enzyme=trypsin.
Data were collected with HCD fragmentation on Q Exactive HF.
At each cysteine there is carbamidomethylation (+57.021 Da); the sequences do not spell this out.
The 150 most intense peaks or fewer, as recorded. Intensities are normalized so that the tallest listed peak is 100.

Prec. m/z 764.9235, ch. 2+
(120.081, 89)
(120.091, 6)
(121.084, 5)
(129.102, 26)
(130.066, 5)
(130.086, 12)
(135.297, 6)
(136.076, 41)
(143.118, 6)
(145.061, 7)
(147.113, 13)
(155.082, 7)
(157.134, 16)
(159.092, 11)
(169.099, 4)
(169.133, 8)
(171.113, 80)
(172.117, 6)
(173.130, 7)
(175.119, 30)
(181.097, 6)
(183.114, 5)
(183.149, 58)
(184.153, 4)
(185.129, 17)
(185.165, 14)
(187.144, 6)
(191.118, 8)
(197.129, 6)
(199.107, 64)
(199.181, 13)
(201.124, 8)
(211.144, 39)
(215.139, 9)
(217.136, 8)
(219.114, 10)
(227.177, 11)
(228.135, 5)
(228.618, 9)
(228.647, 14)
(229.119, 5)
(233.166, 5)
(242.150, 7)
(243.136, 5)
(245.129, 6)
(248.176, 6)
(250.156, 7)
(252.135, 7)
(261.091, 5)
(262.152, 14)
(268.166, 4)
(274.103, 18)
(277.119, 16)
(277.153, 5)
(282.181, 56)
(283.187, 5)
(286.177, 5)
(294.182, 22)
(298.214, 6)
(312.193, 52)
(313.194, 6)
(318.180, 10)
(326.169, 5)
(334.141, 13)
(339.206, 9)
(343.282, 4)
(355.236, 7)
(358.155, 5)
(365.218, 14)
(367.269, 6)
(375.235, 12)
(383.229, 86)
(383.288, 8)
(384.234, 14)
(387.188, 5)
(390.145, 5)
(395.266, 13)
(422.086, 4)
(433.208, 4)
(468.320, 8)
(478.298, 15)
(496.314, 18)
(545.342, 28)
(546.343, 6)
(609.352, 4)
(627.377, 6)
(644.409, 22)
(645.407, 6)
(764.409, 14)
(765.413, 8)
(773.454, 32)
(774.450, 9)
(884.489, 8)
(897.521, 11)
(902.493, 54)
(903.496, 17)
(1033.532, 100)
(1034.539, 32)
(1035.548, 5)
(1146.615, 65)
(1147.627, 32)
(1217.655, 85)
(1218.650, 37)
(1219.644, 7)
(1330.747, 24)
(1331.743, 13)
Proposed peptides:
- TPIALMEEVGILSR, near certain, 99%
Formula: C67H117N17O21S
Theoretical neutral mass: 1527.8331 Da
Precursor mass error: -0.4 ppm
Bonds covered: 11 of 13
Observed mass: 1527.832 Da
Peak labels: 157.134 internal IA-CO | 171.113 a2 | 172.117 a2+i | 173.130 internal LS-CO | 175.119 y1 | 181.097 b2-H2O | 183.114 internal LS-H2O | 183.149 internal PI-CO | 184.153 internal PI-CO+i | 185.129 internal IA | 199.107 b2 | 199.181 internal IL-CO | 201.124 internal LS | 211.144 internal PI | 227.177 internal IL | 229.119 internal EV | 245.129 y2-NH3 | 261.091 internal ME | 262.152 y2 | 282.181 internal PIA | 283.187 internal PIA+i | 294.182 b3-H2O | 298.214 internal IAL | 312.193 b3 | 313.194 b3+i | 355.236 a4 | 365.218 b4-H2O | 375.235 y3 | 383.229 b4 | 384.234 b4+i | 395.266 internal PIAL | 468.320 a5 | 478.298 b5-H2O | 496.314 b5 | 545.342 y5 | 546.343 y5+i | 609.352 b6-H2O | 627.377 y6-NH3 | 644.409 y6 | 645.407 y6+i | 773.454 y7 | 884.489 y8-H2O | 902.493 y8 | 903.496 y8+i | 1033.532 y9 | 1034.539 y9+i | 1035.548 y9+2i | 1146.615 y10 | 1147.627 y10+i | 1217.655 y11 | 1218.650 y11+i | 1219.644 y11+2i | 1330.747 y12 | 1331.743 y12+i